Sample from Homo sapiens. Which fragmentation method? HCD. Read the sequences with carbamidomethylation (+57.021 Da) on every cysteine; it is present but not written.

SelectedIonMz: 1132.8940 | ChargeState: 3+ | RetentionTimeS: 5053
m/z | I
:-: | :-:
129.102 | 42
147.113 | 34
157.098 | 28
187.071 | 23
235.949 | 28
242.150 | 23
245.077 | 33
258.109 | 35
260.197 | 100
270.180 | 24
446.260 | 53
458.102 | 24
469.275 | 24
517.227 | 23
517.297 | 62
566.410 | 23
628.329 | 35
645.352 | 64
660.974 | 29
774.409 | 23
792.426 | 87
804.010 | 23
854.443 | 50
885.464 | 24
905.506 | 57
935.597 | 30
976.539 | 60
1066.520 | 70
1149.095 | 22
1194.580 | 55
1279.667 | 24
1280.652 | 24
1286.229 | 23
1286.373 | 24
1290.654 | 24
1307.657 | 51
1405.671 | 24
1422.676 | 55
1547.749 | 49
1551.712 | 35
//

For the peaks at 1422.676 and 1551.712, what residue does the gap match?
The gap is 129.036, which matches glutamate (E), residue mass 129.043.

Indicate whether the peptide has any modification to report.
Yes, it bears carbamylation on the N-terminus.

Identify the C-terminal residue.
K = lysine.

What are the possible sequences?
1. [Carbamyl]-LLQANRDPDAGIDEAQVEQDAQALFQAGELK (0.99)

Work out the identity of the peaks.
260.197 = y2+; 792.426 = y7+; 1066.520 = b9+; 645.352 = y6+; 517.297 = y5+; 976.539 = y9+; 905.506 = y8+; 1422.676 = b13+; 1194.580 = b11+; 446.260 = y4+; 1307.657 = b12+; 854.443 = b7+; 1547.749 = y14+; 129.102 = a1+; 258.109 = internal EQ; 1551.712 = b14+; 628.329 = y6-NH3+; 147.113 = y1+; 245.077 = internal DE; 157.098 = b1+; 1279.667 = a12+; 1290.654 = y12+; 1405.671 = b13-NH3+; 270.180 = b2+; 469.275 = b4+; 242.150 = internal LQ; 774.409 = y7-H2O+; 187.071 = internal DA

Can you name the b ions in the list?
b1, b2, b4, b7, b9, b11, b12, b13 and b14.

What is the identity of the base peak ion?
m/z 260.197 is identified as y2+, representing the last 2 residues (LK), charge 1+.

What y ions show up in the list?
y1, y2, y4, y5, y6, y7, y8, y9, y12 and y14.